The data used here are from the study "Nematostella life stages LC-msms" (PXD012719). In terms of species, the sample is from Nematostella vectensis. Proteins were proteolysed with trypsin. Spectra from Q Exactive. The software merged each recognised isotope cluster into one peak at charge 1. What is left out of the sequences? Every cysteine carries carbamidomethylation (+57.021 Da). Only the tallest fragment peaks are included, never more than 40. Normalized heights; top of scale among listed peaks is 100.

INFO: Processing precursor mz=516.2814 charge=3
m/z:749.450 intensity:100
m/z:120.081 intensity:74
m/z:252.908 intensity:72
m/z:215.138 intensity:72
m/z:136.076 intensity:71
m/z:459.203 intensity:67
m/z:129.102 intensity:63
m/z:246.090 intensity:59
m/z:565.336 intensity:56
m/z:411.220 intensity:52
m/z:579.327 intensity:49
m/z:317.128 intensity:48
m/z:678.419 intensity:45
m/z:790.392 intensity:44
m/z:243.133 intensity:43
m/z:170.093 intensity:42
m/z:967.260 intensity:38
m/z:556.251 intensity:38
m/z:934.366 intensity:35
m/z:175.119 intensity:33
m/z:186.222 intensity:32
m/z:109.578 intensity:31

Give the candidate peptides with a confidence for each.
NMAAAPLEAIFTVAK, 0.99

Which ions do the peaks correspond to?
109.578 y(2)²⁺; 120.081 immonium F; 129.102 y(1)-H2O; 215.138 int. LE-CO; 243.133 int. LE; 246.090 b(2); 317.128 b(3); 411.220 int. APLE; 459.203 b(5); 556.251 b(6); 565.336 y(5); 678.419 y(6); 749.450 y(7)

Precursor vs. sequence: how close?
Calculated m/z 516.2814 implies an error of -0.1 ppm.

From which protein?
26S proteasome non-ATPase regulatory subunit 5 (NEMVEDRAFT_v1g246485, A7SP09), residues 391 to 405.

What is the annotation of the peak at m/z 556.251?
What appears at m/z 556.251 is b(6), namely the first 6 residues (NMAAAP), charge 1+.